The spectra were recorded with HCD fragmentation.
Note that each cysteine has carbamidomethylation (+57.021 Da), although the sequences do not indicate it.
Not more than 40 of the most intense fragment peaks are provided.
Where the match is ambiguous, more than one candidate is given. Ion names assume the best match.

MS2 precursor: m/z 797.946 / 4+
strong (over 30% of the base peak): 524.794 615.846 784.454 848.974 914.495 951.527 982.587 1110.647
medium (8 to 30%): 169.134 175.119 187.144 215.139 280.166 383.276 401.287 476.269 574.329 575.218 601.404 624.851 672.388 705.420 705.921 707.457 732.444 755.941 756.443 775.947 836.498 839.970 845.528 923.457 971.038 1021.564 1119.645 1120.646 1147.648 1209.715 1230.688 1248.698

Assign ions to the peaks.
y1	175.119
y3	401.287
y5	601.404
y6	732.444
y7	845.528
y8	982.587
y9	1110.647
y10	1209.715
y12++	705.420
y13++	755.941
y14++	784.454
y15++	848.974
y16++	914.495
y17++	971.038
y18++	1021.564
b3	383.276
b6	707.457
b7	836.498
b8	951.527
b8++	476.269
b9++	524.794
b10	1147.648
b10++	574.329
b11	1248.698
b11++	624.851
y14-NH3++	775.947
y15-H2O++	839.970
b11-H2O	1230.688
b11-H2O++	615.846
b12-H2O++	672.388
int(TI-CO)	187.144
int(TI)	215.139
y12++ iso1	705.921
y13++ iso1	756.443

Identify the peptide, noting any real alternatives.
1. ILRPQVEDPVTIMEGTSLVQHLMTVLIR | near certain

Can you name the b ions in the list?
b3, b6, b7, b8, b9, b10 and b11.

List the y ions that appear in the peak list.
y1, y3, y5, y6, y7, y8, y9, y10, y12, y13, y14, y15, y16, y17 and y18.

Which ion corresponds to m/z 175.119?
The ion y1 gives the peak at m/z 175.119; it corresponds to the last residue (R), charge 1+.